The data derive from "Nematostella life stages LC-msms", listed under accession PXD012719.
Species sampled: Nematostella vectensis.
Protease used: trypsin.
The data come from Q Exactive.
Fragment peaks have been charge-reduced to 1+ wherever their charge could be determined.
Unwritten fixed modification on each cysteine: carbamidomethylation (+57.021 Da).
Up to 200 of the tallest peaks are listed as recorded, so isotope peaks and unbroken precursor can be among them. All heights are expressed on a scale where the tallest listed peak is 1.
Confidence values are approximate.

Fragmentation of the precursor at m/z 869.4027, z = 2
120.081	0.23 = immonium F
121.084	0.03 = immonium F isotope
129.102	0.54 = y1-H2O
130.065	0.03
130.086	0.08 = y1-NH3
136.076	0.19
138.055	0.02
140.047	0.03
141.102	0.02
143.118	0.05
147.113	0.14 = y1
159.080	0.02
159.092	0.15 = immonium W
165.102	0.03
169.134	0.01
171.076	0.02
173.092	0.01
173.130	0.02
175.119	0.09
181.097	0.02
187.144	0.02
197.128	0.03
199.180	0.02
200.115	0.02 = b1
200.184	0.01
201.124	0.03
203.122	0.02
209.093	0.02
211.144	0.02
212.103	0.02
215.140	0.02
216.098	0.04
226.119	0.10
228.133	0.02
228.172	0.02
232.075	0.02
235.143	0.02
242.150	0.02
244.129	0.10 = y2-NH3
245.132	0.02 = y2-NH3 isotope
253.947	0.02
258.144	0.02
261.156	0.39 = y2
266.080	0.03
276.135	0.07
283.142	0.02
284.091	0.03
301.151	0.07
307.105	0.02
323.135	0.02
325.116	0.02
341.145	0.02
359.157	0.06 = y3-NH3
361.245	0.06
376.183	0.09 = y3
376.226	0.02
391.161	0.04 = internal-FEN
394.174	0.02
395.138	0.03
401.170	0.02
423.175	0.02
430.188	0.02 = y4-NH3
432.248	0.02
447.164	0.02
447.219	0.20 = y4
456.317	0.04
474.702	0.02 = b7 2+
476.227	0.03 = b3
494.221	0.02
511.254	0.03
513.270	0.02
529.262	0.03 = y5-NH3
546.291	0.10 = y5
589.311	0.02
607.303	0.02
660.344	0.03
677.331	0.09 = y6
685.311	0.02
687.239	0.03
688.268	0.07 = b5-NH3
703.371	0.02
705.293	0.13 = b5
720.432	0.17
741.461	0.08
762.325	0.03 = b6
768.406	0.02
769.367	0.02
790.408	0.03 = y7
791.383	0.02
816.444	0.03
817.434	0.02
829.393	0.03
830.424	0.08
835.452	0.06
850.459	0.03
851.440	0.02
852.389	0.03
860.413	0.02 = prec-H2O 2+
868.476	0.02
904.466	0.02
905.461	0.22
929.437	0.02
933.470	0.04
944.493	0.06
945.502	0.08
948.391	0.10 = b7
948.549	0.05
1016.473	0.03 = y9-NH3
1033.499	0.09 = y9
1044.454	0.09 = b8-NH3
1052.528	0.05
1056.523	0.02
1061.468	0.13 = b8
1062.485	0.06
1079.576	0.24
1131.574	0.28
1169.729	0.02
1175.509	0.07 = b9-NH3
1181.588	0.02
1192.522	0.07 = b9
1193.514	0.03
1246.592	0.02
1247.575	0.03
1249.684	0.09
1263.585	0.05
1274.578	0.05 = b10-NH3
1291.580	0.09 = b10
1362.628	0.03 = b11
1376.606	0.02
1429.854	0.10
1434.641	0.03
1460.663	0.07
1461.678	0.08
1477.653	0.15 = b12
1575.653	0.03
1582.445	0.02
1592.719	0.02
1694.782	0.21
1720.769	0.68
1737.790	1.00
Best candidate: (+43.01)-RFENDGWLMVADNK [medium, 65%]